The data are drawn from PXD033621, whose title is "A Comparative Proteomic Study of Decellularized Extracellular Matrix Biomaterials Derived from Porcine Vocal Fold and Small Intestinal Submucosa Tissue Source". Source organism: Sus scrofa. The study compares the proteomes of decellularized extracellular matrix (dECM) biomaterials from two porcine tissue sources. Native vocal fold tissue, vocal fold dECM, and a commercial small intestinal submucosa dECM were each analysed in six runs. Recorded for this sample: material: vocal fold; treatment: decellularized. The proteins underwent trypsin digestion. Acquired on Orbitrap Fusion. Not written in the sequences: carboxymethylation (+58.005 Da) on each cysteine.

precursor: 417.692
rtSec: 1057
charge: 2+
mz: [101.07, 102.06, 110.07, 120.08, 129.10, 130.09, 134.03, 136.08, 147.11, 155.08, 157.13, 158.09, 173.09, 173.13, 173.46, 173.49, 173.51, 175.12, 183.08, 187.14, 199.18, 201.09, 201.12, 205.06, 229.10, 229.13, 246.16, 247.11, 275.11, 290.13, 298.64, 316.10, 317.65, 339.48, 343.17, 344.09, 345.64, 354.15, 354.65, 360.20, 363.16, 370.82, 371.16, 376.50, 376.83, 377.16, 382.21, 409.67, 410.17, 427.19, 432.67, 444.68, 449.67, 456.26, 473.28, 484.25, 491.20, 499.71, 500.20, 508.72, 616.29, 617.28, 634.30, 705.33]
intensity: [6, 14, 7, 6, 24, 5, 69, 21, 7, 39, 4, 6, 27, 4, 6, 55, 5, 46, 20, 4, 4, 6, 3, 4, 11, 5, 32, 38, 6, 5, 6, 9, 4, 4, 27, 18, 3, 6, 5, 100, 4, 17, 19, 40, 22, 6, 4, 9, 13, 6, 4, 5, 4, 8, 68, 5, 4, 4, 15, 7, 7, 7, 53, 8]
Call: EACLNAR (prob. 0.99)
Modified residues: only the fixed ones; Calculated mass: 833.3702 Da; Bond coverage: 6 of 6; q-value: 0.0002; Order not shown by the fragments: none
Annotated peaks: a1 (102.06), y1-NH3 (158.09), a2 (173.09), y1 (175.12), b2-H2O (183.08), b2 (201.09), y2-NH3 (229.13), y2 (246.16), internal-CL-CO (247.11), internal-CL (275.11), y5++ (317.65), y3-NH3 (343.17), b3-H2O (344.09), y3 (360.20), y4-NH3 (456.26), y4 (473.28), y5 (634.30), y6 (705.33)